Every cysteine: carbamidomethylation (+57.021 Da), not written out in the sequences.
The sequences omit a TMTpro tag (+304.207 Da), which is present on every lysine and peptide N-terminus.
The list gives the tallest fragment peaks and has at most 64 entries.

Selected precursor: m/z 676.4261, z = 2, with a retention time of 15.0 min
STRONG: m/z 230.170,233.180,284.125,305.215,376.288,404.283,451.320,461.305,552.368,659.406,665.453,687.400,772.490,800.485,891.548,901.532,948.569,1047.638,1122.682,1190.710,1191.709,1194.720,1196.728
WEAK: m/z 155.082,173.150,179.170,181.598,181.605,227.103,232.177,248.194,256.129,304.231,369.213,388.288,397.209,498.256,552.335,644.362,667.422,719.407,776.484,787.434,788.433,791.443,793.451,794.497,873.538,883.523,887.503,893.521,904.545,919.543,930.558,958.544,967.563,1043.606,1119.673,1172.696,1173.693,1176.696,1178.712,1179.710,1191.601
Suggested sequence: VGPEITK
ID confidence: 99%
Modifications: only the fixed ones | Calculated mass: 1350.8368 Da | Bond coverage: 6 of 6 | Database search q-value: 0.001 | Neutral mass: 1350.838 Da
Peak annotations:
| m/z | ion |
|---|---|
| 451.32 | y1 |
| 552.37 | y2 |
| 665.45 | y3 |
| 794.50 | y4 |
| 891.55 | y5 |
| 948.57 | y6 |
| 404.28 | b1 |
| 461.31 | b2 |
| 687.40 | b4 |
| 800.49 | b5 |
| 901.53 | b6 |
| 776.48 | y4-H2O |
| 873.54 | y5-H2O |
| 930.56 | y6-H2O |
| 883.52 | b6-H2O |
| 376.29 | a1 |
| 659.41 | a4 |
| 772.49 | a5 |
| 667.42 | precursor-H2O^2 |
| 155.08 | int(GP) |
| 227.10 | int(PE) |
| 284.13 | int(GPE) |
| 397.21 | int(GPEI) |
| 305.22 | tag ion |

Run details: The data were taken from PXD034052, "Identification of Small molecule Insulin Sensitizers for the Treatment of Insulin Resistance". Sample species: Mus musculus. Conditions of this sample: multiplex: pooled TMTpro-16plex channels of mixed experimental conditions. Proteins were subjected to digestion with trypsin. Recorded with HCD fragmentation (instrument: Orbitrap Eclipse).